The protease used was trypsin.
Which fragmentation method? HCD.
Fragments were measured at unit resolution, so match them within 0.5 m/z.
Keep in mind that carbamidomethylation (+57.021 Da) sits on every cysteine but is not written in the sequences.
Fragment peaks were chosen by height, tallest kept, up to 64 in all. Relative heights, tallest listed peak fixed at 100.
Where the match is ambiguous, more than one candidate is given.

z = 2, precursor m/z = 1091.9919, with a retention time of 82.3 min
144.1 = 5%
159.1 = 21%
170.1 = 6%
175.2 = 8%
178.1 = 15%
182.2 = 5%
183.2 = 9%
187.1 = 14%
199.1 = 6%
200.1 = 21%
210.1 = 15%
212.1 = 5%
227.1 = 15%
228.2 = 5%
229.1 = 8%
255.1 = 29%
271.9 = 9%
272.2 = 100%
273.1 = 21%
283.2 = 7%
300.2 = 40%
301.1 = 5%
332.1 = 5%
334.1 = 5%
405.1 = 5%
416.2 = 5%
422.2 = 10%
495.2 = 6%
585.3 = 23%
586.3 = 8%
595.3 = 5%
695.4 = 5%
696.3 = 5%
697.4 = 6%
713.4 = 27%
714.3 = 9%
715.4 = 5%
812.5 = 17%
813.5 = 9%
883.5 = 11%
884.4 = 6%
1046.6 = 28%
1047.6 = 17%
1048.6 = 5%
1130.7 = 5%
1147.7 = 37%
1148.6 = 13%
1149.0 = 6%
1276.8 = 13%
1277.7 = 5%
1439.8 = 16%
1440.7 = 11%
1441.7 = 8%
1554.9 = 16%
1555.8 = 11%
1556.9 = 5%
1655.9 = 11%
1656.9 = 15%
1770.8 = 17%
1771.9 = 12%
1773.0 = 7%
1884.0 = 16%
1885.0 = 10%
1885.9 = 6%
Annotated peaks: 175.2 (y1) | 422.2 (y3) | 585.3 (y4) | 713.4 (y5) | 812.5 (y6) | 883.5 (y7) | 1046.6 (y8) | 1147.7 (y9) | 1276.8 (y10) | 1439.8 (y11) | 1554.9 (y12) | 1655.9 (y13) | 1770.8 (y14) | 1884.0 (y15) | 300.2 (b2) | 695.4 (y5-18) | 696.3 (y5-17) | 1130.7 (y9-17) | 283.2 (b2-17) | 272.2 (a2) | 586.3 (y4+i) | 714.3 (y5+i) | 813.5 (y6+i) | 884.4 (y7+i) | 1047.6 (y8+i) | 1148.6 (y9+i) | 1277.7 (y10+i) | 1440.7 (y11+i) | 1555.8 (y12+i) | 1656.9 (y13+i) | 1771.9 (y14+i) | 1885.0 (y15+i)
Sequence: WIIDTDYETYAVQYSCR
Est. probability: 99%
Modified residues: only the fixed ones
Chemical formula: C98H139N23O32S
Mass error: +0.7 ppm
Matched intensity: 65%
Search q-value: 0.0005
Termini: one end was not made by the enzyme